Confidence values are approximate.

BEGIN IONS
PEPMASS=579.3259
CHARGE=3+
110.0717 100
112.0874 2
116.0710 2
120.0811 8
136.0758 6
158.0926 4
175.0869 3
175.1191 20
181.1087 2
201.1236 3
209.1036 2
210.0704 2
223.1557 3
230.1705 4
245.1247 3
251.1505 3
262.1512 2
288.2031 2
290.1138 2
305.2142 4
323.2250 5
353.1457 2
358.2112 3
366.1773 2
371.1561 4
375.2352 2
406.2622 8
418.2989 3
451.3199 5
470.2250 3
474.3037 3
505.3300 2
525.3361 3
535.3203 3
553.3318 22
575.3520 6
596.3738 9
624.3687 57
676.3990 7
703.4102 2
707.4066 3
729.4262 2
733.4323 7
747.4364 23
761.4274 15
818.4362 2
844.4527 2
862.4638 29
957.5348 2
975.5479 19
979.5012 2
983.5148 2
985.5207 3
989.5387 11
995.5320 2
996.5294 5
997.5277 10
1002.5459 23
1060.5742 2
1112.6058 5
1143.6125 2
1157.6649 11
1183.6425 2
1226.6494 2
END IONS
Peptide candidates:
#1 (tmtpro)-TFAHLDATTVLSR (99%)
Modifications: a TMTpro tag on the N-terminus; Elemental formula: C71[13C]7H127N19[15N]2O23; Precursor mass error: -1.8 ppm; Bond coverage: 12 of 12; Protein: ATP synthase F(1) complex subunit beta, mitochondrial (ATP5F1B, P06576); Residues: 375-387; Observed mass: 1734.956 Da; Order taken from the database: none
Interpreted peaks: {"110.07": "immonium H", "624.37": "b3", "862.46": "y8", "747.44": "y7", "553.33": "b2", "175.12": "y1", "975.55": "y9", "761.43": "b4", "989.54": "b6", "596.37": "a3", "406.26": "b1", "120.08": "immonium F", "733.43": "a4", "676.40": "y6", "575.35": "y5", "1112.61": "y10", "158.09": "y1-NH3", "305.21": "tag ion", "201.12": "TV internal", "245.12": "y2-NH3", "358.21": "y3-NH3", "525.34": "a2", "474.30": "y4", "251.15": "HL internal", "535.32": "b2-H2O", "223.16": "HL-CO internal", "844.45": "y8-H2O", "112.09": "immonium R-NH3", "375.24": "y3", "262.15": "y2", "209.10": "AH internal", "1143.61": "b8-H2O", "729.43": "y7-H2O", "957.53": "y9-H2O", "1183.64": "y11", "1060.57": "b7", "366.18": "HLD internal", "181.11": "AH-CO internal"}

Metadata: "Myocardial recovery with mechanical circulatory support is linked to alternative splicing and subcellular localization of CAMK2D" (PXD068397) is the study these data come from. In terms of species, the sample is from Homo sapiens. Digest: trypsin. Acquired on Q Exactive HF-X. The peak lists were processed by MaxQuant, which moves fragments of known charge to their 1+ m/z.